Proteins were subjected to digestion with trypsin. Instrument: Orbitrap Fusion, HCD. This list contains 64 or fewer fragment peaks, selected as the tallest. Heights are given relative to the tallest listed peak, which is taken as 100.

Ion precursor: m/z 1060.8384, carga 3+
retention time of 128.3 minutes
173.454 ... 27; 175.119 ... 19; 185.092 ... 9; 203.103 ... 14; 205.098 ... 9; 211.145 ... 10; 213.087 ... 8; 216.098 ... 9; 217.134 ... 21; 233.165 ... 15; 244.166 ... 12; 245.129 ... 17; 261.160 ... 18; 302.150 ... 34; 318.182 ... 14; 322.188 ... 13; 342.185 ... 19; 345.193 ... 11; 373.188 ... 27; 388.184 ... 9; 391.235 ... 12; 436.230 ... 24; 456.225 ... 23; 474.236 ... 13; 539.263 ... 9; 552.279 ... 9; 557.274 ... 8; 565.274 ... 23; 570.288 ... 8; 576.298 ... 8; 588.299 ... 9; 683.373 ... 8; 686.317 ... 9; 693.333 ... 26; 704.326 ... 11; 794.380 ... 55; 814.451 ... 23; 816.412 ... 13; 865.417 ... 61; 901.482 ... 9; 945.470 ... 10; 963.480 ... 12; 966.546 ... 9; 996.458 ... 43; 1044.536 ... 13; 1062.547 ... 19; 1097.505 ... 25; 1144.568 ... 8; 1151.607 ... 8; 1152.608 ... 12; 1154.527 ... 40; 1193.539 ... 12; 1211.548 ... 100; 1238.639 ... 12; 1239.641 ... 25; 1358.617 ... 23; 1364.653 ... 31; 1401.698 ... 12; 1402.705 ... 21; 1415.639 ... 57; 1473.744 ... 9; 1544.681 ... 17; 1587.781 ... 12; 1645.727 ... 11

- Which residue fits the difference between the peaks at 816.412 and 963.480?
  Measured gap 147.068 versus residue mass 147.068: a match to phenylalanine (F).

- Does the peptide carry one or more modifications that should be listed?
  The answer is no.

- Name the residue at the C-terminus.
  Arginine, i.e. R.

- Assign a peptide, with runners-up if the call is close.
  #1 TTGQSLLDFVPFGATTEGFGGTMATQENFR - 99%

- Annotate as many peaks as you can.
  175.119	y1
322.188	y2
436.230	y3
565.274	y4
693.333	y5
794.380	y6
865.417	y7
996.458	y8
1097.505	y9
1154.527	y10
1211.548	y11
1358.617	y12
1415.639	y13
1544.681	y14
1645.727	y15
203.103	b2
388.184	b4
588.299	b6
816.412	b8
963.480	b9
1062.547	b10
1193.539	y11-H2O
185.092	b2-H2O
570.288	b6-H2O
683.373	b7-H2O
945.470	b9-H2O
1044.536	b10-H2O
205.098	FG internal
216.098	QS internal
217.134	PF-CO internal
245.129	PF internal
302.150	PFG internal
373.188	PFGA internal
474.236	PFGAT internal

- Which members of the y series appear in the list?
  y1, y2, y3, y4, y5, y6, y7, y8, y9, y10, y11, y12, y13, y14 and y15.